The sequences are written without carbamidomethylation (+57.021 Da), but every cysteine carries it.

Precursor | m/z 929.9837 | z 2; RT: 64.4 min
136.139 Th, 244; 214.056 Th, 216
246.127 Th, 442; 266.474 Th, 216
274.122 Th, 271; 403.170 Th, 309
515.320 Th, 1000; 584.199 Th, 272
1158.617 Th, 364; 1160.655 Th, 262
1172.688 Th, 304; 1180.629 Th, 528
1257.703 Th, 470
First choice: CLEAQVSTGGIIDPLTGK (0.90)
Precursor error: +1.2 ppm
Backbone bonds with an ion: 5 of 17
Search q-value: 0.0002
Protein match: Isoform 3 of Dystonin (DST, Q03001-3)
Residues: 2479-2496
Species: Homo sapiens
Residues whose order the peaks leave open: C1-L2, A4-Q5, S7-D13, P14-K18
Identified fragments:
- y5, 515.320
- y12, 1158.617
- y13, 1257.703
- b2, 274.122
- b3, 403.170
- a2, 246.127

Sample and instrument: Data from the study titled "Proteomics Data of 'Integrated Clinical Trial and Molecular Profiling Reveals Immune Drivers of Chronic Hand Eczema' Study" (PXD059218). Organism(s): Homo sapiens. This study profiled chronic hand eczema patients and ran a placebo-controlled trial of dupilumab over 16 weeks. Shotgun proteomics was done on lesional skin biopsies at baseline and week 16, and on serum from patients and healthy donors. Protease: trypsin. Recorded with HCD fragmentation (instrument: Orbitrap Exploris 480).